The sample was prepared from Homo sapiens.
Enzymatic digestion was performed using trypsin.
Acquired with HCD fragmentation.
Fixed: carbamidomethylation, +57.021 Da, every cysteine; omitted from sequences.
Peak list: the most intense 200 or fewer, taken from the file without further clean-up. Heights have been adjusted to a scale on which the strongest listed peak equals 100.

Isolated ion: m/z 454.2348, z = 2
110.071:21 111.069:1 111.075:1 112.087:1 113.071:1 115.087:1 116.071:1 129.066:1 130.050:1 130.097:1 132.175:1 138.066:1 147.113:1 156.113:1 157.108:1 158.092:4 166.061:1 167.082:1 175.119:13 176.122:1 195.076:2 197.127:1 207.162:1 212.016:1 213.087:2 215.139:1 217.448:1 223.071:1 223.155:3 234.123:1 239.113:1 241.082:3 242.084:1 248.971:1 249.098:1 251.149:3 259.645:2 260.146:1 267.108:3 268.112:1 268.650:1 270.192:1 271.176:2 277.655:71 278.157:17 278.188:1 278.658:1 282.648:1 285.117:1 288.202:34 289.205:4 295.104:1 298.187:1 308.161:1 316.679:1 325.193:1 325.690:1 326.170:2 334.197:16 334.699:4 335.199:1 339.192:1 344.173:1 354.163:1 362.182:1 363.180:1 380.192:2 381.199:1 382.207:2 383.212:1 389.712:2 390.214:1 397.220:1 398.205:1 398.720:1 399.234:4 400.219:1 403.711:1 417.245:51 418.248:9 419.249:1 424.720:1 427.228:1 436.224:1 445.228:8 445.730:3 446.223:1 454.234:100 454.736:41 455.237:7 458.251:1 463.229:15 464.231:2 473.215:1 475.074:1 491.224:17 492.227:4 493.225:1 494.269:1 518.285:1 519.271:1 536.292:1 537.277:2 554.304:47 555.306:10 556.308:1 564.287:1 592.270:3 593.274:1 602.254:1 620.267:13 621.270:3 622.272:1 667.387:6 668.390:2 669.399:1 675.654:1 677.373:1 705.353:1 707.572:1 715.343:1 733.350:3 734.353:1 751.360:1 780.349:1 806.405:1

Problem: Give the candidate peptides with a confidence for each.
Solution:
* (pyro)-QEIHELR [0.99]

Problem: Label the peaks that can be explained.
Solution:
p++	454.234
y4++	277.655
y3+	417.245
y4+	554.304
p++ isotope	454.736
y2+	288.202
H immonium	110.071
b4+	491.224
y4++ isotope	278.157
y5++	334.197
a4+	463.229
y1+	175.119
b5+	620.267
y4+ isotope	555.306
y3+ isotope	418.248
p-H2O++	445.228
p++ 2nd isotope	455.237
y5+	667.387
y5++ isotope	334.699
y3-H2O+	399.234
b4+ isotope	492.227
y2+ isotope	289.205
y1-NH3+	158.092
internal-HE	267.108
a5+	592.270
b2+	241.082
b5+ isotope	621.270
internal-IH	251.149
p-H2O++ isotope	445.730
b6+	733.350
internal-IH-CO	223.155
a4+ isotope	464.231
y5+ isotope	668.390
a2+	213.087
y4-NH3+	537.277
y6-H2O++	389.712
internal-EIH	380.192
a3+	326.170
y2-NH3+	271.176
y4++ 2nd isotope	278.658
y3-NH3+	400.219
internal-HE-CO	239.113
H immonium isotope	111.075
internal-EIH-H2O	362.182
R-NH3 immonium	112.087
internal-HE-H2O	249.098
internal-EIH isotope	381.199
y4+ 2nd isotope	556.308
a5+ isotope	593.274
y4-H2O+	536.292
b6+ isotope	734.353
y5++ 2nd isotope	335.199
y3+ 2nd isotope	419.249
y5-H2O++	325.193
y6++	398.720
b5-H2O+	602.254
a6+	705.353
y1+ isotope	176.122
b2+ isotope	242.084
b4-H2O+	473.215
y4-H2O++	268.650
y1-H2O+	157.108
b6-H2O+	715.343
b2-H2O+	223.071
b3+	354.163
y5+ 2nd isotope	669.399
internal-HE isotope	268.112
y6-H2O++ isotope	390.214
b5+ 2nd isotope	622.272
y2-H2O+	270.192

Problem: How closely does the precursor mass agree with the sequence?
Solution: Using the theoretical m/z of 454.2352, one obtains an error of -1.0 ppm.